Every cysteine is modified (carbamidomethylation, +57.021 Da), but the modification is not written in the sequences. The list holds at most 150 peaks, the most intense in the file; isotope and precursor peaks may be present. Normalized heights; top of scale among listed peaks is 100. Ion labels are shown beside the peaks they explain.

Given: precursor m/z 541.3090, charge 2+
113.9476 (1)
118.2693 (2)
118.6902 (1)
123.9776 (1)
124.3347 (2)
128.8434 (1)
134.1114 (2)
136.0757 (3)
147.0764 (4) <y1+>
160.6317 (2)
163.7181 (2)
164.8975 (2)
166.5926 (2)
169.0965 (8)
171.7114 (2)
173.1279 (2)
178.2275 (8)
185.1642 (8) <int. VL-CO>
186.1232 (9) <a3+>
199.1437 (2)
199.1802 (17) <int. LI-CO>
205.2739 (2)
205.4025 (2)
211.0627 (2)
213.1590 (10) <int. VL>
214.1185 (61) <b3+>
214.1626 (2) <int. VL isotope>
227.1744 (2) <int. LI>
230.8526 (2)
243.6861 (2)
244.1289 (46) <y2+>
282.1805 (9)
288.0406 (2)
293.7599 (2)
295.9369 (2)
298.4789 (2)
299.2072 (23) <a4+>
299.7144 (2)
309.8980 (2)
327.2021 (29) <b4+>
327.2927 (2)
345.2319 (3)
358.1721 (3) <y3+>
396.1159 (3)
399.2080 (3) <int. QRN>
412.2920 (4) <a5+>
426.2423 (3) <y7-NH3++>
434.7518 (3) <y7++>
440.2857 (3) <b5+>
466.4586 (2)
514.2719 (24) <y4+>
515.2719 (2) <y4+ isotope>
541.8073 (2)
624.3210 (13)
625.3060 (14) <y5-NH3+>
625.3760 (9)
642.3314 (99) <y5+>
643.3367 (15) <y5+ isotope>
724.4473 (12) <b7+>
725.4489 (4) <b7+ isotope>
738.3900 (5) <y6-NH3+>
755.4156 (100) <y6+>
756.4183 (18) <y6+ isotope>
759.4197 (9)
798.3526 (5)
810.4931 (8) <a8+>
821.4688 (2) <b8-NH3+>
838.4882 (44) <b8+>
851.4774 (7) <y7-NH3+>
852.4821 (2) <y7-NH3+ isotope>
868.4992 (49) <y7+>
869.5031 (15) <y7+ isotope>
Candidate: GGVLIQRNPQ, near certain
Precursor mass error: -0.5 ppm | Intensity explained: 84% | Residues whose order the peaks leave open: G1-V3

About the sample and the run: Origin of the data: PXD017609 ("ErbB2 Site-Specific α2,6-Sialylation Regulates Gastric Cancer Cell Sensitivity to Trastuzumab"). Sample organism: Homo sapiens. Experimental condition: material: ErbB2 immunoprecipitate, gel band. Proteins were cut into peptides with trypsin. MS/MS on Orbitrap Fusion, fragmentation by HCD.